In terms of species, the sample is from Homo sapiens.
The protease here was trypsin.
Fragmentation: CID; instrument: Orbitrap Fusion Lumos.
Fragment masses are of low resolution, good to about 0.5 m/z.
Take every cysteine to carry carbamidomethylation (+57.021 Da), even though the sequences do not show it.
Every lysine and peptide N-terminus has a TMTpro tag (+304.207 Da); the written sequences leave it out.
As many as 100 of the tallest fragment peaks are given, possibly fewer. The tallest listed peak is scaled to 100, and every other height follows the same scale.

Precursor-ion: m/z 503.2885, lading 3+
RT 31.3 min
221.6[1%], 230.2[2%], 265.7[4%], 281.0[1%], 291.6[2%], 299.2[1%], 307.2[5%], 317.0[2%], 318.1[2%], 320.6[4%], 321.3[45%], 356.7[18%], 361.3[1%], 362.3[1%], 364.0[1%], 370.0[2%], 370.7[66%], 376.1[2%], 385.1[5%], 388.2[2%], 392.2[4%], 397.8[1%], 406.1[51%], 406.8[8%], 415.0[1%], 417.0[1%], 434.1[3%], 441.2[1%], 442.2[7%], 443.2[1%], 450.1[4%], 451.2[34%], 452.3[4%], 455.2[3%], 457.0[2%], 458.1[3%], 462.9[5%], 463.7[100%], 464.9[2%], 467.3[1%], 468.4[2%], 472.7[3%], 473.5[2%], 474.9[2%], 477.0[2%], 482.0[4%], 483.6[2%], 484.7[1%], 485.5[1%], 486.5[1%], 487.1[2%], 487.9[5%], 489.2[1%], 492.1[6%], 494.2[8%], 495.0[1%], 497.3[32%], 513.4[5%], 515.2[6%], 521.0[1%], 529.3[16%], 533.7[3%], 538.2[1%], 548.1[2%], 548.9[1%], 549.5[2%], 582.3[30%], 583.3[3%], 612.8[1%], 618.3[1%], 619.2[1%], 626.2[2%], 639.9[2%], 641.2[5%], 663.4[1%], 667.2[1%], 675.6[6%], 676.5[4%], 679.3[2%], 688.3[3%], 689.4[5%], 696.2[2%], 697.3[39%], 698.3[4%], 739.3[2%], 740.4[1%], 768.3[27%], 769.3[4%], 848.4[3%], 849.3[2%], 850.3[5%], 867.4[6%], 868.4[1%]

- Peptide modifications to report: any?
  No, there is none to report.

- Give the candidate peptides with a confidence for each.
  HAQVADMK - 99%

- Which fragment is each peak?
  451.2 → y1
582.3 → y2
697.3 → y3
768.3 → y4
867.4 → y5
533.7 → y7^2+
442.2 → b1
321.3 → b3^2+
370.7 → b4^2+
406.1 → b5^2+
463.7 → b6^2+
529.3 → b7^2+
497.3 → precursor-18^3+
443.2 → b1 iso1
452.3 → y1 iso1
583.3 → y2 iso1
698.3 → y3 iso1
769.3 → y4 iso1
868.4 → y5 iso1

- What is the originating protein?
  Myosin-9 (MYH9, P35579), residues 1363 to 1370.

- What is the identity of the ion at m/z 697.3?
  m/z 697.3 represents y3, namely the last 3 residues (DMK), charge 1+.

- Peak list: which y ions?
  y1, y2, y3, y4, y5 and y7.

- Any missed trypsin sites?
  It has none.